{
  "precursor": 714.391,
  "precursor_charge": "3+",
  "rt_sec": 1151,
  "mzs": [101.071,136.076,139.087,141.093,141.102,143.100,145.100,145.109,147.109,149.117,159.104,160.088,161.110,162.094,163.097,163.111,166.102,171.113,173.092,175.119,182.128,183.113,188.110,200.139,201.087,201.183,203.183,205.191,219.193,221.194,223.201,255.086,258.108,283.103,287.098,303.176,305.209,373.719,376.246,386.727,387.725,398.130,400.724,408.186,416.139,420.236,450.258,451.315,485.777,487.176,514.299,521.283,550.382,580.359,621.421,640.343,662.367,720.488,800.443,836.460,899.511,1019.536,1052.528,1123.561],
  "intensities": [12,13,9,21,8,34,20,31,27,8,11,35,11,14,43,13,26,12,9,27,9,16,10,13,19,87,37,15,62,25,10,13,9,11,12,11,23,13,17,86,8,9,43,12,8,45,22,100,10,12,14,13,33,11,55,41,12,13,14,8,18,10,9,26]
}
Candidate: [+304.2054]-DTTTIVAEGNDVAVK[+304.2054]
Reliability: good
Runners-up: nothing close
Chemical formula: C78[13C]14H157N23[15N]2O32 | Theoretical neutral mass: 2140.1837 Da | Matched intensity: 20% | Cleavages seen: 7 of 14 | Precursor neutral mass: 2140.151 Da | Order not fixed by the main ion series: T3-I5, V6-D11
Fragment ions:
451.32  y1
621.42  y3
420.24  b1
550.38  y2
305.21  cleaved tag
720.49  y4
521.28  b2
836.46  b5

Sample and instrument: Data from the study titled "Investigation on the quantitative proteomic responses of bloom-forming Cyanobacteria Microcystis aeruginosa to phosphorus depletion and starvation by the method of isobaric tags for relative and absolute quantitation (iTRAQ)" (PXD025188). Sample organism: Microcystis aeruginosa. Sample conditions: strain: FACHB-905; material: cells; medium: BG-11 with varied phosphorus; time: 7 days; mixed conditions: phosphorus 5.4 mg/L (2 replicates), 0.054 mg/L (3 replicates), 0 mg/L (3 replicates); fraction: SCX fraction 5. Proteins were proteolysed with trypsin. The fragmentation method was HCD, and the measurements were made on Q Exactive HF.